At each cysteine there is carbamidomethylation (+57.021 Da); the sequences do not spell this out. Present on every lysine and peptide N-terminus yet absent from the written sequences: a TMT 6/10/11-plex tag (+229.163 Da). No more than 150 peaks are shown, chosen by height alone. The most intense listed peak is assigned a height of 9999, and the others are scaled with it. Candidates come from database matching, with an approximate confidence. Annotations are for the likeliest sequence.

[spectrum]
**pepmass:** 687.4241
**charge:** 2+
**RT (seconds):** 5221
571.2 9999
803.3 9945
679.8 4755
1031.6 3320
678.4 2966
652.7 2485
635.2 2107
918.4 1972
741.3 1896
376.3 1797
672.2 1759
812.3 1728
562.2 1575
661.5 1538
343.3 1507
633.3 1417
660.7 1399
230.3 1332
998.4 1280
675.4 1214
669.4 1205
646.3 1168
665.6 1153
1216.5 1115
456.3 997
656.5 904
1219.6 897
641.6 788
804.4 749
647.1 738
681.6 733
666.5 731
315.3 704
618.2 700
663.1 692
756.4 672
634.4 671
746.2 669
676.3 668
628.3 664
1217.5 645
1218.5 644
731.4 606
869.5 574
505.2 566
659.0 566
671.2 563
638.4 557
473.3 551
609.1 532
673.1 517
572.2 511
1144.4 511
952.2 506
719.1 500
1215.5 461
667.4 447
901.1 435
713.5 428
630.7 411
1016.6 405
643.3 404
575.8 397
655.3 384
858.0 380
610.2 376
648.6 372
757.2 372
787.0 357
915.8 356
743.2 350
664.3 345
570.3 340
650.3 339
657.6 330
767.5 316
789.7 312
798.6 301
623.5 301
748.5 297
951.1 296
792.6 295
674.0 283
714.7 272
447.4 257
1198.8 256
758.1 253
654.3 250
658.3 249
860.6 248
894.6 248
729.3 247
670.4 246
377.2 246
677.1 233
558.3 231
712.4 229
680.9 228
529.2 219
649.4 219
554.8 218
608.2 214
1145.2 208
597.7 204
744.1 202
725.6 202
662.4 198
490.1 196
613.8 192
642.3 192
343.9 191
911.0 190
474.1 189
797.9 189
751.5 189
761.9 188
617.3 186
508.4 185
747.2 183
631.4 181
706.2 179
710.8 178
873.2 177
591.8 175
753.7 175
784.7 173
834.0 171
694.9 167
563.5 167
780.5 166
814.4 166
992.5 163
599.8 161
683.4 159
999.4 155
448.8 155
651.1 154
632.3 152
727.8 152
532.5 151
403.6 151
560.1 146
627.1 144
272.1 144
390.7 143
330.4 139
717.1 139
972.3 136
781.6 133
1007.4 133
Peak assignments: 376.3 -> y1 +K | 505.2 -> y2 +E | 562.2 -> y3 +G | 633.3 -> y4 +A | 746.2 -> y5 +L | 803.3 -> y6 +G | 918.4 -> y7 +D | 1031.6 -> y8 +I | 343.3 -> b1 +I | 456.3 -> b2 +I | 571.2 -> b3 +D | 628.3 -> b4 +G | 741.3 -> b5 +L | 812.3 -> b6 +A | 869.5 -> b7 +G | 998.4 -> b8 +E | 729.3 -> y5-17 | 678.4 -> precursor-18^2+ | 377.2 -> y1 isotope | 572.2 -> b3 isotope | 634.4 -> y4 isotope | 747.2 -> y5 isotope | 804.4 -> y6 isotope | 999.4 -> b8 isotope
Suggested sequence: IIDGLAGEK (99%)
Modifications: only the fixed ones
Monoisotopic mass: 1372.8332 Da
Matched intensity: 44%
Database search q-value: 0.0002
Precursor neutral mass: 1372.834 Da
Stretches of unproven order: none

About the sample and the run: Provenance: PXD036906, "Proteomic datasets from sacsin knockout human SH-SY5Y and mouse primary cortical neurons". The origin of the sample is Mus musculus. enzyme=trypsin. MS2 fragmentation method: CID. Fragment masses are of low resolution, good to about 0.5 m/z.